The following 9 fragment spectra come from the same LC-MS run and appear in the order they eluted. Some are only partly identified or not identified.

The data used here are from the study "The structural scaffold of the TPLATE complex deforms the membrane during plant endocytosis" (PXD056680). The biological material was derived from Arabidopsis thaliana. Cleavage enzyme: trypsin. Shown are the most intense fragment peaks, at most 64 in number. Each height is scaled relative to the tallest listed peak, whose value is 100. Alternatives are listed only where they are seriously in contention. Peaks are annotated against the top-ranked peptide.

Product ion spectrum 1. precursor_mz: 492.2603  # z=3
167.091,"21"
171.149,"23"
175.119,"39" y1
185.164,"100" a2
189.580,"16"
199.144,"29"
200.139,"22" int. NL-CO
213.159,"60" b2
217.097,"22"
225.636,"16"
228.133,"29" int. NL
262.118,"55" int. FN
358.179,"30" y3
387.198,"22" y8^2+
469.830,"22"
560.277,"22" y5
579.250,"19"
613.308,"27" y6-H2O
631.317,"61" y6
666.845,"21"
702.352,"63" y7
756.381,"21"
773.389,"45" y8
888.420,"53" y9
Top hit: VLFNLDAAATTS[Dehydrated]NR [likely]; or VLFNLDAAATT[Dehydrated]SNR [unlikely]; or VLFNLDAAAT[Dehydrated]TSNR [unlikely]
The peaks do not settle the modification site.

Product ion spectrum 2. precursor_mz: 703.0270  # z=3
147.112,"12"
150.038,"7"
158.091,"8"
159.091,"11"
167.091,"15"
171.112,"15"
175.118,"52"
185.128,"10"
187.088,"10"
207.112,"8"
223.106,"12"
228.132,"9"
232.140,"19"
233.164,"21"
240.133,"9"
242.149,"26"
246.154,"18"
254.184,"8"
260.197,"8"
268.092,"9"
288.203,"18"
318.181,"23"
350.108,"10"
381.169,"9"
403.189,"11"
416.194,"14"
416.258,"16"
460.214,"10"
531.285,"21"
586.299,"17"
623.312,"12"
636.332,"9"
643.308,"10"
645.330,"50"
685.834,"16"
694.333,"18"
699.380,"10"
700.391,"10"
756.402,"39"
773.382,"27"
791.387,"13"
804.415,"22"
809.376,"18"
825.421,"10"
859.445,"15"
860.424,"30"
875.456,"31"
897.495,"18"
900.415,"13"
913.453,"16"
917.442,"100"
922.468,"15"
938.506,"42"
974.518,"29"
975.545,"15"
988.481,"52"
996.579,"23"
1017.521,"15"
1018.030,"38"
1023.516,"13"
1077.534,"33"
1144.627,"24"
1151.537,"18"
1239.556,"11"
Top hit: unidentified

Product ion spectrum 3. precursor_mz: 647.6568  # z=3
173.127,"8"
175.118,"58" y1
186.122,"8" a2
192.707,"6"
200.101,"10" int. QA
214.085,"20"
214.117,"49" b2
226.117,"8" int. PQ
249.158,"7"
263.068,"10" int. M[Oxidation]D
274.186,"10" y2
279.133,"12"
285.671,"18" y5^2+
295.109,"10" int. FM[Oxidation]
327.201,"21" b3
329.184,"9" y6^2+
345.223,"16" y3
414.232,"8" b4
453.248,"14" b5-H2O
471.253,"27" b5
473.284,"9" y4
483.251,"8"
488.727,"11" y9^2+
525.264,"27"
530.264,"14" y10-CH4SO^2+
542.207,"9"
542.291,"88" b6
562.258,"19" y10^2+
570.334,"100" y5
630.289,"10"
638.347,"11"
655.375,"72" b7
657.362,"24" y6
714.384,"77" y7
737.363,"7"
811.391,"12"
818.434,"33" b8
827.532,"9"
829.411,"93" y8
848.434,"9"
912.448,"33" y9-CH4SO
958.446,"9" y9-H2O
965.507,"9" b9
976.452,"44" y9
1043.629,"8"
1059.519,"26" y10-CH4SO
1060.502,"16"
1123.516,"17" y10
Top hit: [Carbamidomethyl]-VGLSGALYFM[Oxidation]DGSPQAVR [likely]

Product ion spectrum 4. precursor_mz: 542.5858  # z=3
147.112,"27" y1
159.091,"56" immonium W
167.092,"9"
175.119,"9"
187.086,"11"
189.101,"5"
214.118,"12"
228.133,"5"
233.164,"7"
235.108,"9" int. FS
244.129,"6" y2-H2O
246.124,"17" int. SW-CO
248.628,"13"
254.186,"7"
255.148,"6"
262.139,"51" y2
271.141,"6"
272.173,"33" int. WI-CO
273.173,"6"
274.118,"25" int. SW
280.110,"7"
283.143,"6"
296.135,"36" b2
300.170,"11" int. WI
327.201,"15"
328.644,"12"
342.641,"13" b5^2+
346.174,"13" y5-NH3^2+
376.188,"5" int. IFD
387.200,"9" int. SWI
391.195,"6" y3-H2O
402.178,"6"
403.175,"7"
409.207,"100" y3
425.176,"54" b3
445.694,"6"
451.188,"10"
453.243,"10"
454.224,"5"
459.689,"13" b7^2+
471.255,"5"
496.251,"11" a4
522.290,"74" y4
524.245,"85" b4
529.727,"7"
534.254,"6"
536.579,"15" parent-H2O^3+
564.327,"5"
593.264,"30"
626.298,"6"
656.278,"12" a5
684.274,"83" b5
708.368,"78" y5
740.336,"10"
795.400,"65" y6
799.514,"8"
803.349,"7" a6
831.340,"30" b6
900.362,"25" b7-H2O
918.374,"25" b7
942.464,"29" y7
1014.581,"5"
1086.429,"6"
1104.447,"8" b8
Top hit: TH[Carbamidomethyl]EVC[Carbamidomethyl]FSWIFDK [possible]; or [Carbamidomethyl]-THEVC[Carbamidomethyl]FSWIFDK [unlikely]
The peaks do not settle the modification site.

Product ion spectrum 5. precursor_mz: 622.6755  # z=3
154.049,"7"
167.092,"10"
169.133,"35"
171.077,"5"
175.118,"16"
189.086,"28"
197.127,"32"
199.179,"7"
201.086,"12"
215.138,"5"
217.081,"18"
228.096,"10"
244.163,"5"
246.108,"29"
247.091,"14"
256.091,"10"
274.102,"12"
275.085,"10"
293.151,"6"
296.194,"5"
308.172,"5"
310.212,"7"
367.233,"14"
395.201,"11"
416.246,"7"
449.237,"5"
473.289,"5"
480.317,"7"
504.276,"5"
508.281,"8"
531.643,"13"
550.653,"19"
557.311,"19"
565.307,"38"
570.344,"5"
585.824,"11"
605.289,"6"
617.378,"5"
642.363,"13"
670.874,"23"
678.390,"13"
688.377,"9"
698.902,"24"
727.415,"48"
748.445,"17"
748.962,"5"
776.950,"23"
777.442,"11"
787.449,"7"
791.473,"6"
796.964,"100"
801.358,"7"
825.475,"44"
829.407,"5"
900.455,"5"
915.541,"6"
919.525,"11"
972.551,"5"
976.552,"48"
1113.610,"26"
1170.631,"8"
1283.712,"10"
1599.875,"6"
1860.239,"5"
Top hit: none found

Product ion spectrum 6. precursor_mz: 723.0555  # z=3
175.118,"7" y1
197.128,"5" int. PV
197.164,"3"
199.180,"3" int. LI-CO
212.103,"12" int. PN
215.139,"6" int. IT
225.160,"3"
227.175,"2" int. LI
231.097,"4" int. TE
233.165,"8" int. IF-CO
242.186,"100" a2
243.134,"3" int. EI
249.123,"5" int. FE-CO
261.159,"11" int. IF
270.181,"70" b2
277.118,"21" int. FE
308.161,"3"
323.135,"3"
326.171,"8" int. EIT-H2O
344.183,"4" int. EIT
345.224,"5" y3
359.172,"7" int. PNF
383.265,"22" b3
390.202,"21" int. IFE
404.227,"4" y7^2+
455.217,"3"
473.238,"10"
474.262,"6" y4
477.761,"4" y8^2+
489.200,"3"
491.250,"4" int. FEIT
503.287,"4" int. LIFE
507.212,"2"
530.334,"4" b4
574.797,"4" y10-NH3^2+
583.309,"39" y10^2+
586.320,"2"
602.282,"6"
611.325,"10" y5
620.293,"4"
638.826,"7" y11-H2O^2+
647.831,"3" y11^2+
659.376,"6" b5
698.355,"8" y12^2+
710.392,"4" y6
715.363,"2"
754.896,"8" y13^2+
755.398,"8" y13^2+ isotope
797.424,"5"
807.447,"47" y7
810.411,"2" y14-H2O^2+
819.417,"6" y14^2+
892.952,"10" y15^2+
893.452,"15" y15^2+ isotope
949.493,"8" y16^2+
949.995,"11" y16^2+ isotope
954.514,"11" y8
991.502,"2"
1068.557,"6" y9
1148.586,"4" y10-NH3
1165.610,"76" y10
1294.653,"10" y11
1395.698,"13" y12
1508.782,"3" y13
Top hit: [Carbamidomethyl]-VLIFEITEPNFPVHEAVR [likely]

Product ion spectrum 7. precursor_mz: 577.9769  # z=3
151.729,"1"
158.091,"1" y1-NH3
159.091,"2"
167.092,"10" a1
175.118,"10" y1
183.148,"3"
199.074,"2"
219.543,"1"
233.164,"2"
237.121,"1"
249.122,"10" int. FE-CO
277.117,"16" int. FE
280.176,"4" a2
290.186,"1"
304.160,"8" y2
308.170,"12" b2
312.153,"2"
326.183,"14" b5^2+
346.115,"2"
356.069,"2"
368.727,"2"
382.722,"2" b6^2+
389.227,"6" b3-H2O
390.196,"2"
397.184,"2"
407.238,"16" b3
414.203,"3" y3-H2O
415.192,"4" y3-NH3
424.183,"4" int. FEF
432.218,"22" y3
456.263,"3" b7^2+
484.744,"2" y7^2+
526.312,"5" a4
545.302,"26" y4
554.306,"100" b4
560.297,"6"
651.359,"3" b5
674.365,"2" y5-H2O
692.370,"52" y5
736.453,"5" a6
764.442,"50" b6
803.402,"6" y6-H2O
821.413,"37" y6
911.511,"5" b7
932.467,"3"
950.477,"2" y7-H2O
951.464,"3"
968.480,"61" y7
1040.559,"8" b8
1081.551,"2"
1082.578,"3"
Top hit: H[Carbamidomethyl]LVFPIFEFLQER [possible]; or [Carbamidomethyl]-HLVFPIFEFLQER [unlikely]
The peaks do not settle the modification site.

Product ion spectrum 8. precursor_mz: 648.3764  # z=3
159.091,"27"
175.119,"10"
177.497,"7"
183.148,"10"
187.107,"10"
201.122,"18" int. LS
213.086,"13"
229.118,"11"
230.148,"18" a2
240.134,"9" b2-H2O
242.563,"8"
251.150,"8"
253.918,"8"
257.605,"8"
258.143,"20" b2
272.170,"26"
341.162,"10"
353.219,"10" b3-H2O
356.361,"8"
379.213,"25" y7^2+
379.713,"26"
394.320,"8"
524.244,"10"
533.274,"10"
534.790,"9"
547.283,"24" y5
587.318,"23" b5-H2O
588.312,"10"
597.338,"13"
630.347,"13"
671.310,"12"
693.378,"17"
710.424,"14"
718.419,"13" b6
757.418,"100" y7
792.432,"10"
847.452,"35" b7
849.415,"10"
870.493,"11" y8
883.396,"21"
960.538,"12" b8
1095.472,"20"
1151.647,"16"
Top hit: [Carbamidomethyl]-SLLSFIEILIPIAQNSK [possible]

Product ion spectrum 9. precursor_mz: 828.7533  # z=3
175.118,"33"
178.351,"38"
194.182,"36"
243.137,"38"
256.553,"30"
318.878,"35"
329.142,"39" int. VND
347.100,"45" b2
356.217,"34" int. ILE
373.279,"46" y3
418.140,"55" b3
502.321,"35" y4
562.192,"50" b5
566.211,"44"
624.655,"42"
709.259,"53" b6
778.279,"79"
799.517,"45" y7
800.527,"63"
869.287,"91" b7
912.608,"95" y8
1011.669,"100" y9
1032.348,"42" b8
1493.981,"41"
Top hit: [Carbamidomethyl]-C[Carbamidomethyl]EASGFC[Carbamidomethyl]YVNDIVLAILELLK [likely]; or C[Carbamidomethyl]E[Carbamidomethyl]ASGFC[Carbamidomethyl]YVNDIVLAILELLK [unlikely]
The peaks do not settle the modification site.